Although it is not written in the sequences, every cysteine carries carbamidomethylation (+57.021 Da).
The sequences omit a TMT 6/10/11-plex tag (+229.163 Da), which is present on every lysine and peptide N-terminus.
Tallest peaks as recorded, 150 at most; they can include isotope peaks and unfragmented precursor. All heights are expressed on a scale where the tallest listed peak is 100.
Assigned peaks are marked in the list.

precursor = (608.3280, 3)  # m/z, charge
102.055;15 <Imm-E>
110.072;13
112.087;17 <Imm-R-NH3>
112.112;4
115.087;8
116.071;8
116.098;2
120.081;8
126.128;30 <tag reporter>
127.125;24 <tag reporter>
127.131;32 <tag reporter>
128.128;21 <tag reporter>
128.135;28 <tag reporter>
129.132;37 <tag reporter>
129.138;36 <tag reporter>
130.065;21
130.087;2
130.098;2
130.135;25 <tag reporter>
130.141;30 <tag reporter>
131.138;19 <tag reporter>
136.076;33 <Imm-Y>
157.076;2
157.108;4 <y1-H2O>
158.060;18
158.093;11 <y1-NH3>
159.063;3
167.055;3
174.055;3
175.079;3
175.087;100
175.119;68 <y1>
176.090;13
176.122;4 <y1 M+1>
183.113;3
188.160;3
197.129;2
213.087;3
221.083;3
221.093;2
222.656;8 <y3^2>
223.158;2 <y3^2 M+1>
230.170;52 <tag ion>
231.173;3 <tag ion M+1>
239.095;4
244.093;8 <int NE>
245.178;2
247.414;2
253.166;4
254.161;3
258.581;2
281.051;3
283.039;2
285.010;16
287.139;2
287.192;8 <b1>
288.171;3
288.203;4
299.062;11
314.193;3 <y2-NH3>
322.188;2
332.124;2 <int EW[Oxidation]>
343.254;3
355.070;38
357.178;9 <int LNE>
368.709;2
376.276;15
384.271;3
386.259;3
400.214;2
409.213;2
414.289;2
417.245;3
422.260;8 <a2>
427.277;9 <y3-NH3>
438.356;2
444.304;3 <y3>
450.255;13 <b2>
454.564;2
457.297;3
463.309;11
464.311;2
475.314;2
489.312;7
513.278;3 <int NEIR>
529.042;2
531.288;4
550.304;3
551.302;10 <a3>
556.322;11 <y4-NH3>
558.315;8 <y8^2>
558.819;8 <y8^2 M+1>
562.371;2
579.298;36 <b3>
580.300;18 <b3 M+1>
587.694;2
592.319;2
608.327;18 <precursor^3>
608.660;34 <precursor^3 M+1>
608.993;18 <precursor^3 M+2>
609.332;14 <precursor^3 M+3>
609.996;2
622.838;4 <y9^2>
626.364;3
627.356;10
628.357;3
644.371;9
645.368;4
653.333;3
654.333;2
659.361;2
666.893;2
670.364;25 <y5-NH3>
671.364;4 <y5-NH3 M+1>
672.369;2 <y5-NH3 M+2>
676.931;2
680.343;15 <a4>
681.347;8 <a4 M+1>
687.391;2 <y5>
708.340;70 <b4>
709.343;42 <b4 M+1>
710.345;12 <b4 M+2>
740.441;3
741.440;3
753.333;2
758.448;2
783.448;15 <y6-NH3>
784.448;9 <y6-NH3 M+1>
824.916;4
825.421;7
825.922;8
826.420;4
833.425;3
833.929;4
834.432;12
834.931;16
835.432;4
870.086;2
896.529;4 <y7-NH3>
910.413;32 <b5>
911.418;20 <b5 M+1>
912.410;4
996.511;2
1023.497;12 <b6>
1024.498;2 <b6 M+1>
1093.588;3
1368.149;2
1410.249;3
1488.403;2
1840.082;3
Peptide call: GYEEW[Oxidation]LLNEIRR
P(correct): 0.90
Calculated monoisotopic mass: 1821.9576 Da
Mass error: +2.5 ppm
Matched intensity: 65%
Backbone bonds with an ion: 9 of 11
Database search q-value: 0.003
Stretches of unproven order: N8-E9, I10-R11

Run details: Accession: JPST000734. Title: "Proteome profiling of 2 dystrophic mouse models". The sample was prepared from Mus musculus. Sample details: strain: C57BL/6 background; material: tibialis anterior muscle; health: mixed: healthy and Duchenne muscular dystrophy models; multiplexed genotypes: wild type, mdx, mdx52 (3 mice each); fraction: IEF fraction 67. Protein cleavage by trypsin. Acquisition details: instrument Q Exactive, fragmentation HCD.